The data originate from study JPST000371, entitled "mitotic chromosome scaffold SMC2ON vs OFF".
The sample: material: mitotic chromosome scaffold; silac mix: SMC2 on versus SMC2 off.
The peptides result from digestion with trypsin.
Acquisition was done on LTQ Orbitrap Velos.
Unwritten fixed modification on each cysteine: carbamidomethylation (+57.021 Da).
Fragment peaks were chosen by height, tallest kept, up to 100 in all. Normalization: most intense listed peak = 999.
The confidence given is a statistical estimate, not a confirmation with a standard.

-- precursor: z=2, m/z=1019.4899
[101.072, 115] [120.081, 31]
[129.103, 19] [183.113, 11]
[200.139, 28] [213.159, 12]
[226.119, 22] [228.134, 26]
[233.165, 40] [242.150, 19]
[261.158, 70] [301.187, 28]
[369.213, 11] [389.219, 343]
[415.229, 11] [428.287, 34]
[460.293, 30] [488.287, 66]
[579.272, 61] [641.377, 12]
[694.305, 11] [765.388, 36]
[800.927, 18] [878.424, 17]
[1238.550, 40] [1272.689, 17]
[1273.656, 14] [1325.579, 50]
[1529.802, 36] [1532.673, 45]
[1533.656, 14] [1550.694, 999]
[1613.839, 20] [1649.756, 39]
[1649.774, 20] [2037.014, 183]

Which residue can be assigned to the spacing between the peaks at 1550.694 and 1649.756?
Difference 99.062, in line with valine (V) (residue mass 99.068).

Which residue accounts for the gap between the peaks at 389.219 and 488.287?
Difference 99.068, in line with valine (V) (residue mass 99.068).

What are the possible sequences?
FLQVPQSGSSELADSTESR
Estimated confidence: high, 99%

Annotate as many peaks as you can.
1550.694 = y15, 389.219 = b3, 101.072 = imm. Q, 261.158 = b2, 488.287 = b4, 579.272 = y5, 1325.579 = y13, 1532.673 = y15-18, 233.165 = a2, 1238.550 = y12, 1649.756 = y16, 120.081 = imm. F, 460.293 = a4, 200.139 = int QV-28, 228.134 = int QV, 226.119 = int PQ, 242.150 = int LQ, 878.424 = y8, 1533.656 = y15-17, 1273.656 = b12, 694.305 = y6